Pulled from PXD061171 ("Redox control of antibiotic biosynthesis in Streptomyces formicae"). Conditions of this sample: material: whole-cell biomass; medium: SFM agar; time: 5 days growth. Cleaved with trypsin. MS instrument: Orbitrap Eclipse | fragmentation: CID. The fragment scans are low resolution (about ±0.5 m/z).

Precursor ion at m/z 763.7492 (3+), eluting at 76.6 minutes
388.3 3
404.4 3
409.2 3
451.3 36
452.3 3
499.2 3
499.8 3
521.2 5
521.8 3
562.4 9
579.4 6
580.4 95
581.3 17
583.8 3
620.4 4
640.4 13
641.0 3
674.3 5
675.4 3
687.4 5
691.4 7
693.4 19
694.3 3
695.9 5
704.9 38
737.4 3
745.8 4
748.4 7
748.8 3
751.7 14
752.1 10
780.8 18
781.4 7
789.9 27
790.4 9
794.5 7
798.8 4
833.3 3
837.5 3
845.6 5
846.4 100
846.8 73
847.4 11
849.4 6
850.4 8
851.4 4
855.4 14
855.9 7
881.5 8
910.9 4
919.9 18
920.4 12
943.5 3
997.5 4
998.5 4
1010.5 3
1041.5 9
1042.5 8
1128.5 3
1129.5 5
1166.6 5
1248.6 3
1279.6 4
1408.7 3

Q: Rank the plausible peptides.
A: [TMTpro]-SDIAGTTTDLESTLEK[TMTpro] (0.99)

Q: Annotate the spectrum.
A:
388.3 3 ?
404.4 3 ?
409.2 3 ?
451.3 36 y1
452.3 3 y1 iso1
499.2 3 ?
499.8 3 ?
521.2 5 ?
521.8 3 ?
562.4 9 y2-H2O or y7^2+
579.4 6 ?
580.4 95 y2
581.3 17 y2 iso1
583.8 3 b9^2+
620.4 4 b3
640.4 13 b10^2+
641.0 3 ?
674.3 5 ?
675.4 3 ?
687.4 5 ?
691.4 7 b4
693.4 19 y3
694.3 3 y3 iso1
695.9 5 b11-H2O^2+
704.9 38 b11^2+
737.4 3 ?
745.8 4 ?
748.4 7 ?
748.8 3 ?
751.7 14 ?
752.1 10 ?
780.8 18 ?
781.4 7 ?
789.9 27 b13-H2O^2+
790.4 9 ?
794.5 7 y4
798.8 4 ?
833.3 3 ?
837.5 3 ?
845.6 5 ?
846.4 100 b14-H2O^2+
846.8 73 ?
847.4 11 ?
849.4 6 b6
850.4 8 ?
851.4 4 ?
855.4 14 b14^2+
855.9 7 ?
881.5 8 y5
910.9 4 b15-H2O^2+
919.9 18 b15^2+
920.4 12 ?
943.5 3 ?
997.5 4 ?
998.5 4 ?
1010.5 3 y6
1041.5 9 ?
1042.5 8 ?
1128.5 3 ?
1129.5 5 ?
1166.6 5 b9
1248.6 3 ?
1279.6 4 b10
1408.7 3 b11

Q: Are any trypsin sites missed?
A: Missed cleavages: none.

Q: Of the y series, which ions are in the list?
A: y1, y2, y3, y4, y5 and y6.

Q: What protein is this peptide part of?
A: RNA polymerase sigma-70 factor (KY5_5026c, A0A291QEY7), residues 2 to 17.

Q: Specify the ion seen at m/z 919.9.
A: m/z 919.9, ion b15^2+, the first 15 residues (SDIAGTTTDLESTLE), charge 2+.